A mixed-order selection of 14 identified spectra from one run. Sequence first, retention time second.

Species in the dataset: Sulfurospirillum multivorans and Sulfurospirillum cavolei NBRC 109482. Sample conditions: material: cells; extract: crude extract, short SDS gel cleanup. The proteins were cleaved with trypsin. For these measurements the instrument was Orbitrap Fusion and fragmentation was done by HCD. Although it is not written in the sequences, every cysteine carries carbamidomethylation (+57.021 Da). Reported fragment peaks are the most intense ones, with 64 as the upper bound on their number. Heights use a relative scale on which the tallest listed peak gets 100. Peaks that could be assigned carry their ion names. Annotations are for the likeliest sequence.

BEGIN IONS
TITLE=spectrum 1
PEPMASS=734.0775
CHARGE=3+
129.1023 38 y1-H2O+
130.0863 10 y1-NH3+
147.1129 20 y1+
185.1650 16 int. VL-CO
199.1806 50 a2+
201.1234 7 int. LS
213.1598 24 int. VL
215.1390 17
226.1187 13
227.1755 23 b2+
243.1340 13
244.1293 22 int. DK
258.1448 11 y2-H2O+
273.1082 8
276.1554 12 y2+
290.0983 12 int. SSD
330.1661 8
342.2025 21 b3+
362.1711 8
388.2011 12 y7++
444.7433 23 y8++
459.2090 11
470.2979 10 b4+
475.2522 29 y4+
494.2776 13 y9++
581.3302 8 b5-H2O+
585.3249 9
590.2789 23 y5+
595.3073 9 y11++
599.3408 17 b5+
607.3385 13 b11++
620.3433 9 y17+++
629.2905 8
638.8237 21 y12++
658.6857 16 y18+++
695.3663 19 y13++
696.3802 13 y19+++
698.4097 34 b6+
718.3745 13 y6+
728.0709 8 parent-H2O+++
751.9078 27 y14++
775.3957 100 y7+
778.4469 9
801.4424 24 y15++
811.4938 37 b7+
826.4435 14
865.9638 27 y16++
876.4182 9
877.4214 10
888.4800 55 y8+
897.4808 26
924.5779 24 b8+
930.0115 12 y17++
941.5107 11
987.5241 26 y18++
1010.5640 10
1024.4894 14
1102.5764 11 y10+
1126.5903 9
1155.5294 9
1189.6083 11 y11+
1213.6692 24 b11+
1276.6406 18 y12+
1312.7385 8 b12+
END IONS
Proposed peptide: LLDKEVLLSSDVIGKDAQEK
Confidence: 0.99
Alternative assignments: none close
tR = 52.0 min

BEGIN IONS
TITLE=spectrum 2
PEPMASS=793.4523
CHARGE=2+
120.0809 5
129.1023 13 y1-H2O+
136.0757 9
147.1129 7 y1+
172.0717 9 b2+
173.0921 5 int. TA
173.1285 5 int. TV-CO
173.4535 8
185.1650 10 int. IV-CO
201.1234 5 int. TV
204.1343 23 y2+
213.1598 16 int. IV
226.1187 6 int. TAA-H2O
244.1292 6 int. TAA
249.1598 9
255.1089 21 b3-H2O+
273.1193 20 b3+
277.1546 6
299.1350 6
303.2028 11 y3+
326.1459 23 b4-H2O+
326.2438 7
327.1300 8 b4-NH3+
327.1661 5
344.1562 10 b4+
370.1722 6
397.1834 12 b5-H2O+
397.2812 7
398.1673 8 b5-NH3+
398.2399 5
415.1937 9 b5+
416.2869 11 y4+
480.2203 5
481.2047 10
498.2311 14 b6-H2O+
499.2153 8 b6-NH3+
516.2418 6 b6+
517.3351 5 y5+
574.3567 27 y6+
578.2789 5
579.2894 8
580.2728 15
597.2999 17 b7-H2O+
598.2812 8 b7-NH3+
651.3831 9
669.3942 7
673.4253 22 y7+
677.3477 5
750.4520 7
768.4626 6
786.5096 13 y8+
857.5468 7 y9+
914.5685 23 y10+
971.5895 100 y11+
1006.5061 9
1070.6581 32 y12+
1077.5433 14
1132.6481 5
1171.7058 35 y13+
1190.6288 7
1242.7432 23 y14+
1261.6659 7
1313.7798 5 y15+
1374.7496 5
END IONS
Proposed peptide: GNTAATVGGAIVGTLVGK
Confidence: 0.99
Alternative assignments: none close
tR = 65.7 min

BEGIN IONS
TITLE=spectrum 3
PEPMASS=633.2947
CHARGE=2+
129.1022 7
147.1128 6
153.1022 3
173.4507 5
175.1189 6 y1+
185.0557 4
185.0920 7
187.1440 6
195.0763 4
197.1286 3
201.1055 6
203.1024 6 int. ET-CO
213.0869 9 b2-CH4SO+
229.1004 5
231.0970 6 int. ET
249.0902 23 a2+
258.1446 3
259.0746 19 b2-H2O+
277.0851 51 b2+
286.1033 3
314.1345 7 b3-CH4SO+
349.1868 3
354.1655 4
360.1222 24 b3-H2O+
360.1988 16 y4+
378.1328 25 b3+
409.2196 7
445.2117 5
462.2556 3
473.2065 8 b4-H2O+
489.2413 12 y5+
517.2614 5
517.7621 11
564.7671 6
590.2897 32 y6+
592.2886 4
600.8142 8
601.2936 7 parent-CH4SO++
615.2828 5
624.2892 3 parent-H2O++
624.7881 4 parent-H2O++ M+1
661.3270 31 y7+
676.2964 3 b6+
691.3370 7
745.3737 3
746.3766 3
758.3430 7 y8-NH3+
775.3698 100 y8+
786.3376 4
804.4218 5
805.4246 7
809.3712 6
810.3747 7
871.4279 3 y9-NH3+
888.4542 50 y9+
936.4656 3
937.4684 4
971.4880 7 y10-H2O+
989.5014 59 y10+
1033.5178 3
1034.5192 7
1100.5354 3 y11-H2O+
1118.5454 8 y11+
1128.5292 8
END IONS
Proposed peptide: M(+15.99)ETINATEGGAR
Confidence: 0.99
Alternative assignments: none close
tR = 20.7 min

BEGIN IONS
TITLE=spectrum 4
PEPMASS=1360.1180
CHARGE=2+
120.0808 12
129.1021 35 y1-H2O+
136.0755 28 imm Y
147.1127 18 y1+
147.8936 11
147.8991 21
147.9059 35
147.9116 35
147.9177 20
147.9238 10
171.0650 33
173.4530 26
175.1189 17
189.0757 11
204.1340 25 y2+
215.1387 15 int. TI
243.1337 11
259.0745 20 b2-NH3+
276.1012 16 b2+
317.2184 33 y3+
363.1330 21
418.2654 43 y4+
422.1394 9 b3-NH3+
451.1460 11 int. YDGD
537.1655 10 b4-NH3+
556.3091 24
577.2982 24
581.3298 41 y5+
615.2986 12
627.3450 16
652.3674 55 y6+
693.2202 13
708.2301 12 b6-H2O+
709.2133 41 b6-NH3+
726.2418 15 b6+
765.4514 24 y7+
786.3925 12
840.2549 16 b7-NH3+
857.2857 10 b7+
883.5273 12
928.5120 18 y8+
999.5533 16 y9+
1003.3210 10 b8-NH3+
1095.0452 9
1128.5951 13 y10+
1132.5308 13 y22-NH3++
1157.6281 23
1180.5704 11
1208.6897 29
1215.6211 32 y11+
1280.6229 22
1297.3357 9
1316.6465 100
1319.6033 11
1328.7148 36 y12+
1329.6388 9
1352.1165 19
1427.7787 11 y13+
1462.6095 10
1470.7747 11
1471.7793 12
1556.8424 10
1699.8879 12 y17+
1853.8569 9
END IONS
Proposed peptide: QM(+15.99)YDGDMYGSGAVLSEAYIAYTIGK
Confidence: 0.99
Alternative assignments: none close
tR = 86.4 min

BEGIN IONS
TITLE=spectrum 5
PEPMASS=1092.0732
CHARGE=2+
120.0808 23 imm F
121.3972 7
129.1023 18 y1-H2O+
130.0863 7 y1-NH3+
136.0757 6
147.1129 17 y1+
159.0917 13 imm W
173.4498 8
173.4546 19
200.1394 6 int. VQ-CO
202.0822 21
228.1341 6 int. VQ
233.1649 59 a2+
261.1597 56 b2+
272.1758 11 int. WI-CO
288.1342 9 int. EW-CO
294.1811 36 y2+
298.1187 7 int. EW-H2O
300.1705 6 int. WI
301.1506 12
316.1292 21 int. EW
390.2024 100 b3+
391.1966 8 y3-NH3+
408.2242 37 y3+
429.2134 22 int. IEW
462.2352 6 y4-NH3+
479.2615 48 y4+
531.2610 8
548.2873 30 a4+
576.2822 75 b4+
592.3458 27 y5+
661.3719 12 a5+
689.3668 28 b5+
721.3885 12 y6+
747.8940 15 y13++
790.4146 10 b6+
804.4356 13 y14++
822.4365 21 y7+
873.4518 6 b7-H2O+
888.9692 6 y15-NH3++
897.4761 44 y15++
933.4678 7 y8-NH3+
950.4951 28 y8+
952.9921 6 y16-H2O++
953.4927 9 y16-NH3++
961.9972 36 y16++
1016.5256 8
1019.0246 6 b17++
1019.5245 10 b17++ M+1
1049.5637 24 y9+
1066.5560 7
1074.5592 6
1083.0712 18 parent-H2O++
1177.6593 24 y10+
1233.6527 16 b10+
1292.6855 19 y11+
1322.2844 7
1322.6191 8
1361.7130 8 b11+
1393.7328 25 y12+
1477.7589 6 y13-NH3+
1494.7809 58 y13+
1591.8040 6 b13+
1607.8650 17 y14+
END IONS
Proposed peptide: FIEWITTDKVQTEIANFK
Confidence: 0.99
Alternative assignments: none close
tR = 72.2 min

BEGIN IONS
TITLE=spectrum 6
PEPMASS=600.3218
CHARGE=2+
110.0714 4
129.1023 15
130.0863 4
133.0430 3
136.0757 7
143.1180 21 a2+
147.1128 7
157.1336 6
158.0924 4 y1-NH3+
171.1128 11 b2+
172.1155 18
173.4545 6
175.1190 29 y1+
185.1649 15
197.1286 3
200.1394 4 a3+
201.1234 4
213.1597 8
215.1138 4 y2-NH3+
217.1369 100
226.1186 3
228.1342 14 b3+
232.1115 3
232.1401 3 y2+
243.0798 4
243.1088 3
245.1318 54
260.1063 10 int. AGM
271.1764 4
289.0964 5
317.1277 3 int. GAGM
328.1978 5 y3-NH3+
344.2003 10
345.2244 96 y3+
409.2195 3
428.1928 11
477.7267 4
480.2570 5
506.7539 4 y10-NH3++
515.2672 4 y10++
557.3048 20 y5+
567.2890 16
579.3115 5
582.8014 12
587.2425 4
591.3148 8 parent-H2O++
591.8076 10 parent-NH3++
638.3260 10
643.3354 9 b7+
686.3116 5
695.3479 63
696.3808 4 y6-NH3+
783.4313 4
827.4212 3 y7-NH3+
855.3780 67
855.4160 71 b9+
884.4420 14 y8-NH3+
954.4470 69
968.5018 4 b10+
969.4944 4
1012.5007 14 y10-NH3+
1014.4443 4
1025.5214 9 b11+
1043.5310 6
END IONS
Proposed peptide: GLGAGMRPDIGR
Confidence: 0.99
Alternative assignments: none close
tR = 34.6 min

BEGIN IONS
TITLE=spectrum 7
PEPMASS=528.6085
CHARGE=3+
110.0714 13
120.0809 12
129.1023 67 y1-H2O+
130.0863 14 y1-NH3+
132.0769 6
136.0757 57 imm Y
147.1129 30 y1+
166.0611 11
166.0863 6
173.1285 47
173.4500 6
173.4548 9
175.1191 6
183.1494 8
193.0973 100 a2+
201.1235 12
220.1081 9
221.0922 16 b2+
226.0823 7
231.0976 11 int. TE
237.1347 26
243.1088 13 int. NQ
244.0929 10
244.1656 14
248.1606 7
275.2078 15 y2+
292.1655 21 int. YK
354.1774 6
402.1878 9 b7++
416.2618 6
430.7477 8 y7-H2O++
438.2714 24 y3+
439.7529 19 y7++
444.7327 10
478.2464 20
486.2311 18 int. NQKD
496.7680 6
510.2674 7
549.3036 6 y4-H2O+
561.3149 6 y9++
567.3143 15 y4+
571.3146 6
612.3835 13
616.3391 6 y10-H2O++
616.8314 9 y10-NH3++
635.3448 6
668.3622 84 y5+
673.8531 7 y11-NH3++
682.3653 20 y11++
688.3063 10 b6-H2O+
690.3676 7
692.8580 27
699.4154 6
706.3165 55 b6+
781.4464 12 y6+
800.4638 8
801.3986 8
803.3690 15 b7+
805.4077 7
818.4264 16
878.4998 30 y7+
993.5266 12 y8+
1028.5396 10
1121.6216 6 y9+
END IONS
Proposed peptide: GYNQKDPLTEYKK
Confidence: 0.99
Alternative assignments: none close
tR = 25.2 min

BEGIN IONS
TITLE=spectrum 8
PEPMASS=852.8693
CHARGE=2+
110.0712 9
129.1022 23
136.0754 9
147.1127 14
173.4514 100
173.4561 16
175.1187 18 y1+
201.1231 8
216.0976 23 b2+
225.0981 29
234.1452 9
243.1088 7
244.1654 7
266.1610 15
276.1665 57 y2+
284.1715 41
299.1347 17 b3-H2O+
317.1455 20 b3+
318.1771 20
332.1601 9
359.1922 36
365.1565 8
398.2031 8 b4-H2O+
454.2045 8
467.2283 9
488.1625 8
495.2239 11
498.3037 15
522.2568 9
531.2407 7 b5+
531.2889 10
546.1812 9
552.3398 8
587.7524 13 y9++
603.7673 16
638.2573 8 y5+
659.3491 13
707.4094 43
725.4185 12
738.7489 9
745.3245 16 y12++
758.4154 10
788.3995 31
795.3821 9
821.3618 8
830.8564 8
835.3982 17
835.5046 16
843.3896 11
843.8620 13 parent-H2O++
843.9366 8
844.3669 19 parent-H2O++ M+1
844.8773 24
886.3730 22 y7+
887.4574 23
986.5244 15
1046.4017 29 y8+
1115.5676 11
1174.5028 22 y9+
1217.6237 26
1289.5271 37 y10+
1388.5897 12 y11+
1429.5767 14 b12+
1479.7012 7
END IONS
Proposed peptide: TNTVDKCTFCSDTR
Confidence: 0.99
Alternative assignments: none close
tR = 23.2 min

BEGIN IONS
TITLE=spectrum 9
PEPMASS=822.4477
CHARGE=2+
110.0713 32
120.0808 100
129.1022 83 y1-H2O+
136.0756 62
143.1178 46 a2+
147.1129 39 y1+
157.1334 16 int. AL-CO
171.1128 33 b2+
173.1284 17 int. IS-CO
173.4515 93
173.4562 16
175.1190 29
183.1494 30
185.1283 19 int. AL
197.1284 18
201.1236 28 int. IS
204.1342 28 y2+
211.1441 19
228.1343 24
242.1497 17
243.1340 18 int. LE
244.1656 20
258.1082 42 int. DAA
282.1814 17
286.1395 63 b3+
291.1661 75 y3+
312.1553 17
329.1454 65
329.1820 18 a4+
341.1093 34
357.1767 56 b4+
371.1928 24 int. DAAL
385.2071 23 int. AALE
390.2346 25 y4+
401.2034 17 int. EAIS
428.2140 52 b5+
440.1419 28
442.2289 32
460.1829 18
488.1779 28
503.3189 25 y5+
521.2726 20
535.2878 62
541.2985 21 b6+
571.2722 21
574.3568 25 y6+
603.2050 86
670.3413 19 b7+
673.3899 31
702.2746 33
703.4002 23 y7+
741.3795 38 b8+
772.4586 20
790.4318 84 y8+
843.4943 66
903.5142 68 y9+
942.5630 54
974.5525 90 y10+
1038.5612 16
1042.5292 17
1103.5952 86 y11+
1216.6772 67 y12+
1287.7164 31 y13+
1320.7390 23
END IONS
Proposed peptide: AVDAALEAISEALVSGK
Confidence: 0.99
Alternative assignments: none close
tR = 96.3 min

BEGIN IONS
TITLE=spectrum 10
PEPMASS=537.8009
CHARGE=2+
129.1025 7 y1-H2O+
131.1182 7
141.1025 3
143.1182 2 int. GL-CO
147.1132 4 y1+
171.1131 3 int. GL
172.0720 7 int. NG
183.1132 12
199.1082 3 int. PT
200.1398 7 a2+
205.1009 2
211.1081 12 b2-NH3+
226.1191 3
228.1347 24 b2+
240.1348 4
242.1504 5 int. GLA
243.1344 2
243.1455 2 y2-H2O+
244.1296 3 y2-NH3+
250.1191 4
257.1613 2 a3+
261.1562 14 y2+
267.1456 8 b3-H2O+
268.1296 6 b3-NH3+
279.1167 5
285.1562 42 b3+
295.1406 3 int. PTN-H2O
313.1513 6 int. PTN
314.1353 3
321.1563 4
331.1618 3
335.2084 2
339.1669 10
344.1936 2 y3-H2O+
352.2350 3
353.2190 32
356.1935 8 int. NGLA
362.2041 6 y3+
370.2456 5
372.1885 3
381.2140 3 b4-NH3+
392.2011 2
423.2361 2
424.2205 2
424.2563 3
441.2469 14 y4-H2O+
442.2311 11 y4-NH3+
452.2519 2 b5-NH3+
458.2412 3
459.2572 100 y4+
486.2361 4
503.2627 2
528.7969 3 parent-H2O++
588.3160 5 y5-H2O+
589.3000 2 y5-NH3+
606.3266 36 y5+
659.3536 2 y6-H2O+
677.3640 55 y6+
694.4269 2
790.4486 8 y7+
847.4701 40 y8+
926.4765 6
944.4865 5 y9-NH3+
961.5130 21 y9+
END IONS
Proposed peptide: INGLAFPTNK
Confidence: 0.99
Alternative assignments: none close
tR = 42.0 min

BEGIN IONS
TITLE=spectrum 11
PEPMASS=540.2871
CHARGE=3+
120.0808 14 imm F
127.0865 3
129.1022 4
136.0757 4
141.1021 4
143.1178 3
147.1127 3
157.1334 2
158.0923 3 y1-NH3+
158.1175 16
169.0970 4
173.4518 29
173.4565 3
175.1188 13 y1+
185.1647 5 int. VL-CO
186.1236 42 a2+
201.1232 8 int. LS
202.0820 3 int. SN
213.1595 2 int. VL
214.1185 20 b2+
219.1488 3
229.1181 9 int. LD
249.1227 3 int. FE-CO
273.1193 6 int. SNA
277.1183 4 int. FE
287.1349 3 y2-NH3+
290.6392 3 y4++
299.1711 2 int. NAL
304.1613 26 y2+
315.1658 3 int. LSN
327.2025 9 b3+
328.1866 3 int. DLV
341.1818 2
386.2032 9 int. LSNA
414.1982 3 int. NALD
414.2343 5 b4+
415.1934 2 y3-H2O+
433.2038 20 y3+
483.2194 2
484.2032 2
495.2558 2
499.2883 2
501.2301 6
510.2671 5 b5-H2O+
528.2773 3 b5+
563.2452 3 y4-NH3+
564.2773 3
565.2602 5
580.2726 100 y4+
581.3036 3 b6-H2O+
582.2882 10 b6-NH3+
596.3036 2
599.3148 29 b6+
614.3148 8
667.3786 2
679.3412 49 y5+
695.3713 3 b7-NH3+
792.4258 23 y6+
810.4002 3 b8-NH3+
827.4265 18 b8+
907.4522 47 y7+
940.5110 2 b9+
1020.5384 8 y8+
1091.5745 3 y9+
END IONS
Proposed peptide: NVLSNALDLVFEER
Confidence: 0.99
Alternative assignments: none close
tR = 90.3 min

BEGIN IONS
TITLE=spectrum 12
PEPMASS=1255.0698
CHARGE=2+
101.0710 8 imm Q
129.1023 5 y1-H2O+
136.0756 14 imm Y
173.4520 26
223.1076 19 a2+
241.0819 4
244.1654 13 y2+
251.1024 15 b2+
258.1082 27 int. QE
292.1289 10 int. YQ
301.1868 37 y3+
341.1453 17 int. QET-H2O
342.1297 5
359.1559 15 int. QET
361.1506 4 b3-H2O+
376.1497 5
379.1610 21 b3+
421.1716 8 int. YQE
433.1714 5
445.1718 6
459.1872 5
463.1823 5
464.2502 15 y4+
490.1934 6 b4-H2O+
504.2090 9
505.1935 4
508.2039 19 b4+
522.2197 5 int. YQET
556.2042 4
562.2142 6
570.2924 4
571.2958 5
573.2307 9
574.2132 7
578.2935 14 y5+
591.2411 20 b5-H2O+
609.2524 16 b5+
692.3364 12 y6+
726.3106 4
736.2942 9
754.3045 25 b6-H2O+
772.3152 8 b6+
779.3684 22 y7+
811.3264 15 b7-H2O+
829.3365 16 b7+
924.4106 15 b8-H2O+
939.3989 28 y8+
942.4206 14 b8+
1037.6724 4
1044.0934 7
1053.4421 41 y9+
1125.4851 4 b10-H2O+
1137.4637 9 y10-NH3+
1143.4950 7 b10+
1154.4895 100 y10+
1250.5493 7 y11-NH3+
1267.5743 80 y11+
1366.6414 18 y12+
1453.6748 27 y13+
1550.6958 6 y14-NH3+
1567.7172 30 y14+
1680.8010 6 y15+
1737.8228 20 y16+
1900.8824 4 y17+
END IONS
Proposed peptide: SYQETYGLNSVITNCSNNYGPK
Confidence: 0.99
Alternative assignments: none close
tR = 56.4 min

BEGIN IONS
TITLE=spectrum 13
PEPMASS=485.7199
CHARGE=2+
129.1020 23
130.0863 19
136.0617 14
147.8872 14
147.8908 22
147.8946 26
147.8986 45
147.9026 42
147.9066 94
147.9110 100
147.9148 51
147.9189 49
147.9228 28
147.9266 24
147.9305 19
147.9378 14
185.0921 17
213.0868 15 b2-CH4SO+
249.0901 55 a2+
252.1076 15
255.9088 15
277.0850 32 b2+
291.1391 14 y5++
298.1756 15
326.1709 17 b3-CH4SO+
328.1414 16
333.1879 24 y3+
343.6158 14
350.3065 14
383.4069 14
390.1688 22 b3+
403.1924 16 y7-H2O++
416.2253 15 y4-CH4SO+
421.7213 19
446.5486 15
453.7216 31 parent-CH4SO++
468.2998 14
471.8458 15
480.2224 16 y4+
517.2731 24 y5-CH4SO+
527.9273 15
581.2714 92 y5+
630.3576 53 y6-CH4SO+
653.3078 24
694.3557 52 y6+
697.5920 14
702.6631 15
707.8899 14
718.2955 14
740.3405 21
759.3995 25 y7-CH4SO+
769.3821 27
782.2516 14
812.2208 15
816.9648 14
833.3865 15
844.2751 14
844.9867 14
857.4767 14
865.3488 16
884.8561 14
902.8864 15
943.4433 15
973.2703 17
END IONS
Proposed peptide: M(+15.99)EITM(+15.99)SAR
Confidence: 0.99
Alternative assignments: none close
tR = 18.9 min

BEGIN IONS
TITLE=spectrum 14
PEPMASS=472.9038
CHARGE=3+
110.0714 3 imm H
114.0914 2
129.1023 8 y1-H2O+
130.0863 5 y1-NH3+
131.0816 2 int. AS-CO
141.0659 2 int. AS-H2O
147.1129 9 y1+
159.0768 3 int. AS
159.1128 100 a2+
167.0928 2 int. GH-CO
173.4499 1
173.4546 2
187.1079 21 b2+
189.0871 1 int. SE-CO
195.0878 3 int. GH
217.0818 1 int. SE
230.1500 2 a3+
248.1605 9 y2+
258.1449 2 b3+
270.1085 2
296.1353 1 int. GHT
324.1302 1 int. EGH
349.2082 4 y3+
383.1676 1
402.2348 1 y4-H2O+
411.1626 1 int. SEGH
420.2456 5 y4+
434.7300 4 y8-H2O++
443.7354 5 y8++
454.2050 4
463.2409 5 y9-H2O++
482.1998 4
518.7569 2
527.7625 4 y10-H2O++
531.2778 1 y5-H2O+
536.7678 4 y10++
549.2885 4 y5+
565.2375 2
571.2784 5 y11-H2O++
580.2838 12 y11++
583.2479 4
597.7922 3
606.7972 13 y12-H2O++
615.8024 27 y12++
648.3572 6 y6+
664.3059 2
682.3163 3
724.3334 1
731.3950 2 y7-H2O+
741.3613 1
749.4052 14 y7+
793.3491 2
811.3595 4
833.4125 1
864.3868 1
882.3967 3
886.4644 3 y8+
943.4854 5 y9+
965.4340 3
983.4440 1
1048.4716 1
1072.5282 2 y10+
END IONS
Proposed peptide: SVASEGHTVEATTK
Confidence: 0.99
Alternative assignments: none close
tR = 20.5 min